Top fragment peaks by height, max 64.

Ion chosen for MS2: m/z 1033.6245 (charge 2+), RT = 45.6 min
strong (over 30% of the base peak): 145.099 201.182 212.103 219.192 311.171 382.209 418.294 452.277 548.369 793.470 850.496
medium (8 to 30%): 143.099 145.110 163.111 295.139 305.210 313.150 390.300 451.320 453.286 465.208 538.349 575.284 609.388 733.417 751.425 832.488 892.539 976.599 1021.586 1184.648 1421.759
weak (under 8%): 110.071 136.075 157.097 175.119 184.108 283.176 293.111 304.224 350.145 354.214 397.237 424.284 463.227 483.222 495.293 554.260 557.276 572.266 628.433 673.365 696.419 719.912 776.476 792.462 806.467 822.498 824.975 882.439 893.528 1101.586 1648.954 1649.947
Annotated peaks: 451.320 y1+, 548.369 y2+, 776.476 y4+, 976.599 y6+, 719.912 y10++, 1648.954 y12+, 824.975 y12++, 418.294 b1+, 628.433 b3+, 822.498 b5-H2O+, 390.300 a1+, 110.071 imm. H, 305.210 cleaved tag, 1649.947 y12+ M+1
Possible sequences:
#1 (itraq8)-IPLPDHISIVEPK(itraq8) [near certain]
PTMs: an iTRAQ 8-plex tag on the N-terminus and an iTRAQ 8-plex tag on K13 | Precursor error: -2.5 ppm | Explained intensity: 22% | Backbone bonds with an ion: 6 of 12 | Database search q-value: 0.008 | Observed mass: 2065.234 Da

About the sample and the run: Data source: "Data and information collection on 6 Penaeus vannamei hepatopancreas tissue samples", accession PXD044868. The sample was obtained from Penaeus vannamei. The sample: material: hepatopancreas; treatment: white spot syndrome virus infection; time: 12 h post infection. The proteins underwent trypsin digestion. Instrument for these spectra: Q Exactive HF.